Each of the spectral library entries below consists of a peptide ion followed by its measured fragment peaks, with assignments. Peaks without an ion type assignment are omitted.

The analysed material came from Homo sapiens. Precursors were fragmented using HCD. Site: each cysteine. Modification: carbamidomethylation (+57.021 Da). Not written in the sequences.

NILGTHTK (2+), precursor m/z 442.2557
110.072 [6] Imm-H
129.103 [1] y1-H2O
147.113 [1] y1
200.140 [100] a2
221.104 [1] internal TH-H2O
228.135 [22] b2
230.151 [1] y2-H2O
239.115 [6] internal TH
248.162 [4] y2
278.126 [1] internal GTH-H2O
296.137 [4] internal GTH
328.692 [2] y6^2+
340.163 [1] internal THT
341.220 [4] b3
367.210 [6] y3-H2O
385.221 [8] y3
397.185 [4] internal GTHT
409.221 [6] internal LGTH
468.259 [2] y4-H2O
486.270 [4] y4
525.281 [8] y5-H2O
543.291 [26] y5
638.365 [15] y6-H2O
656.376 [62] y6
769.460 [1] y7
Confidence in the match: firm

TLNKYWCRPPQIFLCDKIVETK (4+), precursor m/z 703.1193
120.081 [33] Imm-F
129.102 [91] y1-H2O
130.086 [20] y1-NH3
133.043 [11] Imm-C(cam)
136.075 [15] Imm-Y
147.112 [24] y1
159.091 [8] Imm-W
187.144 [100] a2
215.138 [30] b2
226.118 [31] internal PQ
230.149 [12] y2-H2O
231.097 [5] internal ET
243.145 [27] internal NK
244.127 [5] internal DK
248.160 [65] y2
329.181 [5] b3
359.190 [7] y3-H2O
377.202 [7] y3
476.271 [15] y4
496.757 [5] y8^2+
589.354 [12] y5
620.339 [9] b5
717.451 [5] y6
722.859 [12] b11^2+
779.395 [23] b12^2+
785.063 [8] y18^3+
785.397 [18] y18^3+ isotope
827.762 [6] y19^3+
832.476 [8] y7
852.934 [9] b13^2+
865.777 [8] y20^3+
909.475 [6] b14^2+
989.485 [5] b15^2+
992.505 [13] y8
1002.518 [8] y16^2+
1047.008 [7] b16^2+
1095.561 [10] y17^2+
1105.594 [7] y9
1177.091 [7] y18^2+
Confidence in the match: firm

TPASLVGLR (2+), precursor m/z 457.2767
141.102 [12] internal PA-CO
158.093 [2] y1-NH3
169.097 [14] internal PA
171.113 [29] a2
175.119 [9] y1
181.098 [3] b2-H2O
199.108 [25] b2
238.119 [2] internal PAS-H2O
252.134 [7] b3-H2O
256.129 [6] internal PAS
270.144 [13] b3
288.203 [2] y2
328.197 [4] y3-NH3
339.167 [5] b4-H2O
345.224 [25] y3
357.177 [5] b4
369.214 [4] internal PASL
397.747 [12] y8-H2O^2+
406.752 [74] y8^2+
442.267 [2] a5
444.292 [35] y4
448.271 [8] prec-H2O^2+
452.247 [4] b5-H2O
468.283 [2] internal PASLV
470.261 [2] b5
557.376 [24] y5
626.398 [2] y6-H2O
644.408 [86] y6
697.431 [3] y7-H2O
715.445 [100] y7
812.497 [15] y8
Confidence in the match: firm